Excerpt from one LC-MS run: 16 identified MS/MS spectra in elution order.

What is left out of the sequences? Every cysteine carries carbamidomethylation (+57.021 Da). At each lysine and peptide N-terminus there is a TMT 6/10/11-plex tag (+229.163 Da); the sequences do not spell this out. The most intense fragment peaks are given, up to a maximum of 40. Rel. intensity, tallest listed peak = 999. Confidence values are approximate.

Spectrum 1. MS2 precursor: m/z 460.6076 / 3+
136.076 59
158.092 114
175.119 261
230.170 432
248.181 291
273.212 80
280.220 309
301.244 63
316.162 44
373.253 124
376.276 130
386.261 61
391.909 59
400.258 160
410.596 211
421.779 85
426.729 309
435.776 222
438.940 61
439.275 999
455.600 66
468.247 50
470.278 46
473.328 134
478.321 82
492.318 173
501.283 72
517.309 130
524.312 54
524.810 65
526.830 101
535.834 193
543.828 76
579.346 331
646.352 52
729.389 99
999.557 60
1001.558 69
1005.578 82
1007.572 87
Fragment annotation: y1 at 175.119 | y5 at 517.309 | y6 at 646.352 | b5++ at 524.312 | y1-NH3 at 158.092 | y3-NH3 at 316.162 | y7-CH4SO at 729.389 | precursor-CH4SO+++ at 439.275 | tag ion at 230.170 | b5++ iso1 at 524.810
Leading candidate: KM(ox)EALSAR
Certainty: 90%
Mass error: +0.1 ppm | Neutral mass: 1378.801 Da | Residues the ladder does not order: K1-M2, A4-L5, S6-A7

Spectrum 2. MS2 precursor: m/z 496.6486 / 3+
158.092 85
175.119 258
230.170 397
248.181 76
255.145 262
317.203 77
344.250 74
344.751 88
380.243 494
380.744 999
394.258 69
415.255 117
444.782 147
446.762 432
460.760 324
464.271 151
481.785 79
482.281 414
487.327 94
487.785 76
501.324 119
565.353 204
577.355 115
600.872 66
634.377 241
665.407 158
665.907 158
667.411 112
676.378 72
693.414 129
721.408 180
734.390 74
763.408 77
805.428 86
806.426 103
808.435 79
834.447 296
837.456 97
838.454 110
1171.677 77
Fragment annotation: y1 at 175.119 | b3++ at 394.258 | b4++ at 444.782 | b5++ at 501.324 | b6++ at 565.353 | b7++ at 600.872 | y1-NH3 at 158.092 | tag ion at 230.170
Leading candidate: AKETIQALR
Certainty: 90%
Mass error: +0.2 ppm | Protein match: RAB11-binding protein RELCH (Relch, A0A8I5ZRA1) | Neutral mass: 1486.924 Da | Residues the ladder does not order: A1-E3

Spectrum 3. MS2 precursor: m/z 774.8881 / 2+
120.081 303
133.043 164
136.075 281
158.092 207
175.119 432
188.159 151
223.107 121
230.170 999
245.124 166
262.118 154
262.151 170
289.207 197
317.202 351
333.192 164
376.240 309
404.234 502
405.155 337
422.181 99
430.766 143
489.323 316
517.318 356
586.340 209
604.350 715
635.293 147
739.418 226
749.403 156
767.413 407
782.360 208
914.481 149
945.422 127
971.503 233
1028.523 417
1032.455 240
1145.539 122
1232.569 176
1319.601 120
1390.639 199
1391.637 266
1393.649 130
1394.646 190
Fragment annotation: y1 at 175.119 | y2 at 262.151 | y3 at 422.181 | y6 at 635.293 | y7 at 782.360 | y8 at 945.422 | y9 at 1032.455 | y10 at 1145.539 | y11 at 1232.569 | b1 at 317.202 | b2 at 404.234 | b3 at 517.318 | b4 at 604.350 | b5 at 767.413 | b6 at 914.481 | b7 at 971.503 | b8 at 1028.523 | y1-NH3 at 158.092 | y2-NH3 at 245.124 | y3-NH3 at 405.155 | b4-H2O at 586.340 | b5-H2O at 749.403 | a1 at 289.207 | a2 at 376.240 | a3 at 489.323 | a5 at 739.418 | FGG internal at 262.118 | imm F at 120.081 | imm C(cam) at 133.043 | imm Y at 136.075 | tag ion at 230.170
Leading candidate: SSLSYFGGVCSR
Certainty: 99%
Mass error: +0.7 ppm | Neutral mass: 1547.762 Da | Residues the ladder does not order: none

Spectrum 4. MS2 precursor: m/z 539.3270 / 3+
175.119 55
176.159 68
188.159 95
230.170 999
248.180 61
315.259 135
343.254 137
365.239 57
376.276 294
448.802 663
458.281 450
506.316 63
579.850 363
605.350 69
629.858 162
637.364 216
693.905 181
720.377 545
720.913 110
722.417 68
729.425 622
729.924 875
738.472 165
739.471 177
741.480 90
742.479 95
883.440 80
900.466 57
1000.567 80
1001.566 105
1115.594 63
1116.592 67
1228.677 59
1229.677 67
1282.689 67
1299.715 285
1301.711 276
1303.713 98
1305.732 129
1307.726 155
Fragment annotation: y1 at 376.276 | y3++ at 448.802 | y4++ at 506.316 | y5++ at 579.850 | y6++ at 637.364 | b1 at 343.254 | b2 at 458.281 | b3 at 605.350 | b4 at 720.377 | b5 at 883.440 | a1 at 315.259 | tag ion at 230.170
Leading candidate: LDFDYKK
Certainty: 99%
Mass error: +0.1 ppm | Neutral mass: 1614.959 Da | Residues the ladder does not order: none

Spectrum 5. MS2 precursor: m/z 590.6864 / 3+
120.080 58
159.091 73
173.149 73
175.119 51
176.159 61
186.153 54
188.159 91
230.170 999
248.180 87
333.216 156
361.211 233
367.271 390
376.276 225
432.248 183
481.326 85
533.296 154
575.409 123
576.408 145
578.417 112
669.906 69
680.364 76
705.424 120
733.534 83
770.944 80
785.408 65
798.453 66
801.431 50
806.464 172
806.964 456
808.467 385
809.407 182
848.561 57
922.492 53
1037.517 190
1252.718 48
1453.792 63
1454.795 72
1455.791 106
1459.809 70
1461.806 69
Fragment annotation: y1 at 376.276 | y2 at 733.534 | y2++ at 367.271 | y3 at 848.561 | y4++ at 481.326 | y7++ at 669.906 | y8++ at 705.424 | b1 at 361.211 | b2 at 432.248 | b3 at 533.296 | b4 at 680.364 | b5 at 809.407 | b6 at 922.492 | b7 at 1037.517 | a1 at 333.216 | imm F at 120.080 | tag ion at 230.170
Leading candidate: MATFEIDKK
Certainty: 99%
Mass error: +0.4 ppm | Protein match: Insulin-degrading enzyme (Ide, P35559) | Neutral mass: 1769.037 Da | Residues the ladder does not order: none

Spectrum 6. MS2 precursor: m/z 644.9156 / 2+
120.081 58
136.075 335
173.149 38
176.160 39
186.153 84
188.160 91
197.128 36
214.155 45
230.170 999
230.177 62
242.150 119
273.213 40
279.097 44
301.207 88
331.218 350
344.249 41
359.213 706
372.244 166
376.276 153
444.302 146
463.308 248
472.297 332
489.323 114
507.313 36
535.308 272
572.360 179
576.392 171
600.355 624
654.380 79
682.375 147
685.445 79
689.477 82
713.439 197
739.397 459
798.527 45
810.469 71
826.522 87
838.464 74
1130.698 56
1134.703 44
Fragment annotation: y1 at 376.276 | y2 at 463.308 | y3 at 576.392 | y4 at 689.477 | b1 at 359.213 | b2 at 472.297 | b3 at 600.355 | b4 at 713.439 | b5 at 826.522 | a1 at 331.218 | a2 at 444.302 | a3 at 572.360 | a4 at 685.445 | a5 at 798.527 | LQ-CO internal at 214.155 | LQ internal at 242.150 | tag ion at 230.170
Leading candidate: ELQLLSK
Certainty: 99%
Mass error: -0.1 ppm | Neutral mass: 1287.817 Da | Residues the ladder does not order: none

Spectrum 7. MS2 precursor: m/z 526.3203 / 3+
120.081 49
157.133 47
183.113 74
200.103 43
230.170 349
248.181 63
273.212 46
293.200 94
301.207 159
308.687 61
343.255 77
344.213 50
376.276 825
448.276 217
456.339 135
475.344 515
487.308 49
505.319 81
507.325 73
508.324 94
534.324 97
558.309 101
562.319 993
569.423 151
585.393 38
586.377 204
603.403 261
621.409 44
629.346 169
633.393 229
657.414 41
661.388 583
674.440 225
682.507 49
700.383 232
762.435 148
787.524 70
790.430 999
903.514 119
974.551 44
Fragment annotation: y1 at 376.276 | y2 at 475.344 | y3 at 603.403 | y4 at 674.440 | y5 at 787.524 | y7++ at 508.324 | b1 at 301.207 | b2 at 448.276 | b3 at 562.319 | b4 at 661.388 | b5 at 790.430 | b6 at 903.514 | b7 at 974.551 | y3-H2O at 585.393 | y3-NH3 at 586.377 | y4-NH3 at 657.414 | a1 at 273.212 | a3 at 534.324 | a4 at 633.393 | a5 at 762.435 | AQ internal at 200.103 | imm F at 120.081 | tag ion at 230.170
Leading candidate: AFNVELAQVK
Certainty: 99%
Mass error: +0.0 ppm | Protein match: NADH dehydrogenase (ubiquinone) complex I, assembly factor 6 (Ndufaf6, D3ZN43) | Neutral mass: 1575.939 Da | Residues the ladder does not order: none

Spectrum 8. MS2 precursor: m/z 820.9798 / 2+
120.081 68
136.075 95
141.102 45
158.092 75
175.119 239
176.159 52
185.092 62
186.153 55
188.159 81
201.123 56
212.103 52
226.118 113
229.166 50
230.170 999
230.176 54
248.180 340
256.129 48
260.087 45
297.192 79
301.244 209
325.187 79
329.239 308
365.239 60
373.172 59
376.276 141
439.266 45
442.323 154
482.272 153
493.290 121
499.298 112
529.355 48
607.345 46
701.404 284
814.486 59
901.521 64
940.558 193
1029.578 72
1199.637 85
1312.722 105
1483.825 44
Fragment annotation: y1 at 175.119 | y5 at 499.298 | y9 at 940.558 | y12 at 1199.637 | y13 at 1312.722 | b1 at 329.239 | b2 at 442.323 | b3 at 529.355 | b5 at 701.404 | b6 at 814.486 | b7 at 901.521 | b8 at 1029.578 | y1-NH3 at 158.092 | y5-NH3 at 482.272 | a1 at 301.244 | LS internal at 201.123 | PAG internal at 226.118 | SGD internal at 260.087 | PAGV internal at 325.187 | LSGD internal at 373.172 | tag ion at 230.170
Leading candidate: VLSGDLSQLPAGVR
Certainty: 99%
Mass error: -0.6 ppm | Neutral mass: 1639.945 Da | Residues the ladder does not order: G4-D5, P10-V13

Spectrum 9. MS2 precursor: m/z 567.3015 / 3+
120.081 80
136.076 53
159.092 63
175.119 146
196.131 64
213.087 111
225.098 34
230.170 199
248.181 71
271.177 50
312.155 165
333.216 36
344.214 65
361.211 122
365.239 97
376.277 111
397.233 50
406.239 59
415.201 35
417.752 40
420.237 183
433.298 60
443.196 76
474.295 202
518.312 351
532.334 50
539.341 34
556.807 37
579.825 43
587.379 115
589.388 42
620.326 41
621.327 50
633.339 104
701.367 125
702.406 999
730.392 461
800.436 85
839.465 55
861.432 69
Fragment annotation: y1 at 175.119 | y4 at 518.312 | y5 at 633.339 | y6 at 730.392 | y7 at 861.432 | b1 at 361.211 | b2 at 474.295 | b3 at 587.379 | b4 at 702.406 | b5 at 839.465 | b5++ at 420.237 | y2-NH3 at 271.177 | a1 at 333.216 | PD internal at 213.087 | PDV internal at 312.155 | MPDV internal at 443.196 | tag ion at 230.170
Leading candidate: MLIDHMPDVMIR
Certainty: 99%
Mass error: +0.3 ppm | Protein match: Diacylglycerol lipase-beta (Daglb, P0C1S9) | Neutral mass: 1698.883 Da | Residues the ladder does not order: V9-I11

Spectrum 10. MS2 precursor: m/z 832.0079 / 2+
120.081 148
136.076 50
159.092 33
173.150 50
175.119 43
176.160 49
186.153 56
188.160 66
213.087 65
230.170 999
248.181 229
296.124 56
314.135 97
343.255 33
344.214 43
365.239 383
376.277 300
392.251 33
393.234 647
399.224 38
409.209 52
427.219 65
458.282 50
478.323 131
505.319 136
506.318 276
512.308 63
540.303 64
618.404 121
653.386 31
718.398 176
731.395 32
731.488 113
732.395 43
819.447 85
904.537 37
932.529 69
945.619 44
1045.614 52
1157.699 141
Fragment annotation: y1 at 376.277 | y2 at 505.319 | y3 at 618.404 | y4 at 731.488 | y6 at 945.619 | y8 at 1157.699 | b1 at 393.234 | b2 at 506.318 | b4 at 718.398 | b5 at 819.447 | b6 at 932.529 | b7 at 1045.614 | a1 at 365.239 | a2 at 478.323 | a6 at 904.537 | PD internal at 213.087 | PDT-H2O internal at 296.124 | PDT internal at 314.135 | LPDT internal at 427.219 | PDTLL internal at 540.303 | PDTLLL internal at 653.386 | imm Y at 136.076 | tag ion at 230.170
Leading candidate: YLPDTLLLEK
Certainty: 99%
Mass error: +0.2 ppm | Protein match: Catechol O-methyltransferase (Comt, P22734) | Neutral mass: 1662.001 Da | Residues the ladder does not order: P3-D4

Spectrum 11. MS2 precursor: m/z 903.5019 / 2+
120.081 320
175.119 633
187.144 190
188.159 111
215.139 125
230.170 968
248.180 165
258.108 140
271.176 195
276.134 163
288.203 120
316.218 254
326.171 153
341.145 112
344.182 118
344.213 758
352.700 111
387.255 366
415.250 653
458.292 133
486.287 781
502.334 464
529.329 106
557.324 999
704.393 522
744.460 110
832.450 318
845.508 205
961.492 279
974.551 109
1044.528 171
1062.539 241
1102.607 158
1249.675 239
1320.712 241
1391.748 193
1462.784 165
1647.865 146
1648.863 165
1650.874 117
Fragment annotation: y1 at 175.119 | y2 at 288.203 | y4 at 502.334 | y6 at 744.460 | y7 at 845.508 | y8 at 974.551 | y9 at 1102.607 | y10 at 1249.675 | y11 at 1320.712 | y12 at 1391.748 | y13 at 1462.784 | b1 at 344.213 | b2 at 415.250 | b3 at 486.287 | b4 at 557.324 | b5 at 704.393 | b6 at 832.450 | b7 at 961.492 | b8 at 1062.539 | y2-NH3 at 271.176 | b8-H2O at 1044.528 | a1 at 316.218 | a2 at 387.255 | a3 at 458.292 | a4 at 529.329 | TL-CO internal at 187.144 | TL internal at 215.139 | QE internal at 258.108 | FQ internal at 276.134 | ETL-H2O internal at 326.171 | ETL internal at 344.182 | imm F at 120.081 | tag ion at 230.170
Leading candidate: NAAAFQETLETLIR
Certainty: 99%
Mass error: +0.4 ppm | Protein match: Glypican 5 (Gpc5, A0ABK0LRH5) | Neutral mass: 1804.989 Da | Residues the ladder does not order: L9-E10, T11-L12

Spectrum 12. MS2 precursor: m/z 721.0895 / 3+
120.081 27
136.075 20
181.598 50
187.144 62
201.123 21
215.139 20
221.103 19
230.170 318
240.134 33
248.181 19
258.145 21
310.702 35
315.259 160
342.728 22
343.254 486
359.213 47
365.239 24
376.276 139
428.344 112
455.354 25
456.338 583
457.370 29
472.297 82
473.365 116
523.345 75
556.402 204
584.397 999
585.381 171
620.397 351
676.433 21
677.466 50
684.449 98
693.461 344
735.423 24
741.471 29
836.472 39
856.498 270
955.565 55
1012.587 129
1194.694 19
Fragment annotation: y1 at 376.276 | y2 at 523.345 | y3 at 620.397 | y3++ at 310.702 | y4 at 735.423 | y5 at 836.472 | b1 at 359.213 | b2 at 472.297 | b3 at 585.381 | b4 at 684.449 | b5 at 741.471 | b6 at 856.498 | b7 at 955.565 | b8 at 1012.587 | b10-H2O at 1194.694 | GVT-H2O internal at 240.134 | GVT internal at 258.145 | imm F at 120.081 | tag ion at 230.170
Leading candidate: EILVGDVGVTITDPFK
Certainty: 99%
Mass error: +0.9 ppm | Neutral mass: 2160.247 Da | Residues the ladder does not order: V9-I11

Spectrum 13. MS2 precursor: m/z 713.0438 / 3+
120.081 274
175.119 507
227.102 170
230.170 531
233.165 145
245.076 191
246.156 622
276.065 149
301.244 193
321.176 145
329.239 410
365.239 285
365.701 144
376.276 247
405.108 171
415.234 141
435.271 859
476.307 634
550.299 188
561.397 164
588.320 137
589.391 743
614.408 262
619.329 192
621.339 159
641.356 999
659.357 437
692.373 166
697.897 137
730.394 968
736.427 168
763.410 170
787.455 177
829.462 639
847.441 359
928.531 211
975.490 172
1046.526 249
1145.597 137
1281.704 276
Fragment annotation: y1 at 175.119 | y2 at 246.156 | y5 at 621.339 | y6 at 692.373 | y7 at 763.410 | b4 at 588.320 | b5 at 659.357 | b6 at 730.394 | b7 at 829.462 | b8 at 928.531 | y9-CH4SO at 975.490 | y10-CH4SO at 1046.526 | y11-CH4SO at 1145.597 | imm F at 120.081 | tag ion at 230.170
Leading candidate: DGVSAAVVVAEM(ox)AAFLDAR
Certainty: 99%
Mass error: +0.4 ppm | Neutral mass: 2136.110 Da | Residues the ladder does not order: D1-S4, V9-M12, F15-D17

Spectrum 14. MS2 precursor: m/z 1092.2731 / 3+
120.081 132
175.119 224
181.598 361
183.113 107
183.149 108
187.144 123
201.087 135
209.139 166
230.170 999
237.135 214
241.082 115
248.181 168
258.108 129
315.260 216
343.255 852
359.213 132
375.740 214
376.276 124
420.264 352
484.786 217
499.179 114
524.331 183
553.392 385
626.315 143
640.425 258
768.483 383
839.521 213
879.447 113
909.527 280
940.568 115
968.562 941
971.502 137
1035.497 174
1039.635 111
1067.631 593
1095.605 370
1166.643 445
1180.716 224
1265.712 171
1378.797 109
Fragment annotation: y1 at 175.119 | y4 at 524.331 | y8 at 909.527 | y9 at 1095.605 | y10 at 1166.643 | y11 at 1265.712 | y12 at 1378.797 | b1 at 343.255 | b3 at 553.392 | b4 at 640.425 | b5 at 768.483 | b6 at 839.521 | b7 at 968.562 | b8 at 1067.631 | b9 at 1180.716 | a1 at 315.260 | a7 at 940.568 | a8 at 1039.635 | AE internal at 201.087 | VH-CO internal at 209.139 | VH internal at 237.135 | QE internal at 258.108 | PLSQAE internal at 626.315 | tag ion at 230.170
Leading candidate: IPLSQAEVIQEGSDVTLVAWGTQVHVIR
Certainty: 99%
Mass error: +1.5 ppm | Protein match: 2-oxoisovalerate dehydrogenase subunit beta, mitochondrial (Bckdhb, P35738) | Neutral mass: 3273.797 Da | Residues the ladder does not order: P2-L3, Q10-T16, G21-V24, H25-I27

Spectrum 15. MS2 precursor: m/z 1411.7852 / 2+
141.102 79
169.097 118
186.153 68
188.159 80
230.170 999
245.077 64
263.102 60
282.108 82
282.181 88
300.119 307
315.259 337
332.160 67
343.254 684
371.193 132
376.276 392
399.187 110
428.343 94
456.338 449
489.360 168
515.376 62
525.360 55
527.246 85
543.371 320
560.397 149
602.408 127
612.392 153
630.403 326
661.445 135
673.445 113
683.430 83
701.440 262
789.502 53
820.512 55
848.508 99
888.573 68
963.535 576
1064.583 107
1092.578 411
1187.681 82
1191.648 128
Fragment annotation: y1 at 376.276 | y2 at 489.360 | y3 at 560.397 | y4 at 661.445 | y5 at 789.502 | y6 at 888.573 | y9 at 1187.681 | b1 at 343.254 | b2 at 456.338 | b3 at 543.371 | b4 at 630.403 | b5 at 701.440 | b6 at 848.508 | b7 at 963.535 | b8 at 1092.578 | b9 at 1191.648 | b3-H2O at 525.360 | b4-H2O at 612.392 | b5-H2O at 683.430 | a1 at 315.259 | a2 at 428.343 | a3 at 515.376 | a4 at 602.408 | a5 at 673.445 | a6 at 820.512 | a8 at 1064.583 | PA-CO internal at 141.102 | PA internal at 169.097 | DE internal at 245.077 | FD internal at 263.102 | PSD-H2O internal at 282.108 | PAL internal at 282.181 | PSD internal at 300.119 | YPA internal at 332.160 | PSDV internal at 399.187 | PSDVQ internal at 527.246 | tag ion at 230.170
Leading candidate: LLSSAFDEVYPALPSDVQTAIK
Certainty: 99%
Mass error: +1.4 ppm | Neutral mass: 2821.556 Da | Residues the ladder does not order: Y10-L13, P14-D16

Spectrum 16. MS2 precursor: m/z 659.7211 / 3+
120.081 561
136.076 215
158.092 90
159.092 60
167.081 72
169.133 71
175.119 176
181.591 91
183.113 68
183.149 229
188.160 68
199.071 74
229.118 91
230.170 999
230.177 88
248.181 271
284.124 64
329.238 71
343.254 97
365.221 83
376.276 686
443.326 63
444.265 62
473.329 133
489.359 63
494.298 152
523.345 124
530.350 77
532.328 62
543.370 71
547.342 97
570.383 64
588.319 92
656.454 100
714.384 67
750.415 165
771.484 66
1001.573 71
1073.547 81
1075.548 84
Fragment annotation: y1 at 175.119 | y6 at 750.415 | b1 at 329.238 | b3 at 543.370 | b4 at 656.454 | b5 at 771.484 | b7 at 1001.573 | y1-NH3 at 158.092 | y4-H2O at 532.328 | imm Y at 136.076 | tag ion at 230.170
Leading candidate: VTLIDTELLAEYVIR
Certainty: 99%
Mass error: +0.9 ppm | Neutral mass: 1976.141 Da | Residues the ladder does not order: T2-L3, T6-E7, A10-I14

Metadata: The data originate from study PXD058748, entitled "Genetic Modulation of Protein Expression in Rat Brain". The biological source of the sample is Rattus norvegicus. Sample conditions: material: whole brain. The protease here was trypsin. Fragment spectra were generated by HCD and measured on Orbitrap Fusion.